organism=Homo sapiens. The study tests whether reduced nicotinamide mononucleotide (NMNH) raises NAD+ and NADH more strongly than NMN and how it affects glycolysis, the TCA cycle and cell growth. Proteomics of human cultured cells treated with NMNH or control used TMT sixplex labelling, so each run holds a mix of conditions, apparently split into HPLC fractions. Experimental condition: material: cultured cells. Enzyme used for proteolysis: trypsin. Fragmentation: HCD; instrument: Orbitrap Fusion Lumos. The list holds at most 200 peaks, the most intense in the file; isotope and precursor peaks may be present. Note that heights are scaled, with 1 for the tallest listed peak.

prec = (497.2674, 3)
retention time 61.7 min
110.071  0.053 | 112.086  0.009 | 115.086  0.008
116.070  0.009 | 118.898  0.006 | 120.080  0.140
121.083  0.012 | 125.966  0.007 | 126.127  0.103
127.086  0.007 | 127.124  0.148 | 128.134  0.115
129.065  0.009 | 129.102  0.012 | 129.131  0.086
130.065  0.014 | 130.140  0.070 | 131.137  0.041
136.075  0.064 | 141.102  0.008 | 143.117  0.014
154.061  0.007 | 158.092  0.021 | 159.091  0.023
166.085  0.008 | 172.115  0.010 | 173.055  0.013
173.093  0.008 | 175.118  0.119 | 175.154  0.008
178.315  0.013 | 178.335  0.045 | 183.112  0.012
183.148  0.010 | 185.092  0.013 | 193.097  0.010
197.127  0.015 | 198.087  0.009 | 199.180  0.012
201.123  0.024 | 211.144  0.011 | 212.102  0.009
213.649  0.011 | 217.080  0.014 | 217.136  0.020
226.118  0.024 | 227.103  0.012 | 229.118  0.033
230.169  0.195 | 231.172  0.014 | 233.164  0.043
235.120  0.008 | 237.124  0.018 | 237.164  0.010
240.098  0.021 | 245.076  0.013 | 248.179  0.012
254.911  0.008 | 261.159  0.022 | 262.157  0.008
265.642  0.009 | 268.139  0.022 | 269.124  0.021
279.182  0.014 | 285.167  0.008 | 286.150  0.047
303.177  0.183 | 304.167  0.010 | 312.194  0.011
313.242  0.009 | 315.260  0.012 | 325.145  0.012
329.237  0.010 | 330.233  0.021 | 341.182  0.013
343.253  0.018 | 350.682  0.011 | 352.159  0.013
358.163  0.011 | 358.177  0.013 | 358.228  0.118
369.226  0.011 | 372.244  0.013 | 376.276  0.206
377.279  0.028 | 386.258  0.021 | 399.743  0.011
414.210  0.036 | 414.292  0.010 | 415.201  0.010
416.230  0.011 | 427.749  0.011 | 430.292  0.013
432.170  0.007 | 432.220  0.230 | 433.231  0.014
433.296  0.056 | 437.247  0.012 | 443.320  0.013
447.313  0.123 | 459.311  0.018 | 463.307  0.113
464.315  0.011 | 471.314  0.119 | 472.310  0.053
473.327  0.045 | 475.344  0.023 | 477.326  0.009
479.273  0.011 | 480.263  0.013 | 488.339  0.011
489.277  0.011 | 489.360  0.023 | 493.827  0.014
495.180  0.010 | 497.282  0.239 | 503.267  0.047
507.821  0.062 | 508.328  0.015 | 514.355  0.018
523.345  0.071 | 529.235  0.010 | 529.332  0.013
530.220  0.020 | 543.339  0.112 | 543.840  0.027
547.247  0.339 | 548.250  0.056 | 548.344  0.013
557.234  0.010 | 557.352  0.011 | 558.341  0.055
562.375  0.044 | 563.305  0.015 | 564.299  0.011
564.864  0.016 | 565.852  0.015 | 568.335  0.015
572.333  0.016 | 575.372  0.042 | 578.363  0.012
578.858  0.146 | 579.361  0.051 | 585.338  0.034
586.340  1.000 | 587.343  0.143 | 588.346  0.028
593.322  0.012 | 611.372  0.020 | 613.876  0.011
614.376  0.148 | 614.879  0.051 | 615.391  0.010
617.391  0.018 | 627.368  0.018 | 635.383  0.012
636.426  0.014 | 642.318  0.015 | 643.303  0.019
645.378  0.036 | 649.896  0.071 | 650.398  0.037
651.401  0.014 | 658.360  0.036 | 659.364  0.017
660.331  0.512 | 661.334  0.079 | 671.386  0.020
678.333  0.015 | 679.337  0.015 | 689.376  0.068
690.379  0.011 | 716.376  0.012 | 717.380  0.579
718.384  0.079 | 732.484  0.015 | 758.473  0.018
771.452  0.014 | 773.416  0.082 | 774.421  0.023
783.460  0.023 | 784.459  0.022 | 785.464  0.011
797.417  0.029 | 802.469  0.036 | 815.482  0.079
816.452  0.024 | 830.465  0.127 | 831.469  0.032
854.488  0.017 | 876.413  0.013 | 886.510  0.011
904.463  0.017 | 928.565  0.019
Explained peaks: y1 +R at 175.118; y2 +Q at 303.177; y3 +E at 432.220; y4 +D at 547.247; y5 +L at 660.331; y6 +I at 773.416; y7 +M at 904.463; b1 +(+229.16)-Q at 358.228; b2 +L at 471.314; b3 +D at 586.340; b4 +M at 717.380; b5 +I at 830.465; y1-NH3 at 158.092; y2-H2O at 285.167; y2-NH3 at 286.150; y3-H2O at 414.210; y4-H2O at 529.235; y4-NH3 at 530.220; y5-H2O at 642.318; y5-NH3 at 643.303; b3-H2O at 568.335; a1 at 330.233; a2 at 443.320; a3 at 558.341; a5 at 802.469; internal LD-CO at 201.123; internal DE-CO at 217.080; internal LD at 229.118; internal DE at 245.076; internal LDE at 358.163; R-NH3 immonium at 112.086; cleaved tag at 230.169; tag reporter at 126.127; tag reporter at 127.124; tag reporter at 128.134; tag reporter at 129.131; tag reporter at 130.140; tag reporter at 131.137; cleaved tag isotope at 231.172; y4 isotope at 548.250; b3 isotope at 587.343; b3 2nd isotope at 588.346; y5 isotope at 661.334; b4 isotope at 718.384; y6 isotope at 774.421; b5 isotope at 831.469
First choice: (+229.16)-QLDMILDEQR
Probability correct: 99%
Not ruled out: none
Formula: C60[13C]4H109N16[15N]O21S | Monoisotopic mass: 1488.7809 Da | Share of listed intensity explained: 56% | Bond coverage: 9 of 9 | From protein: Protein ERGIC-53 (LMAN1, P49257) | Measured neutral mass: 1488.780 Da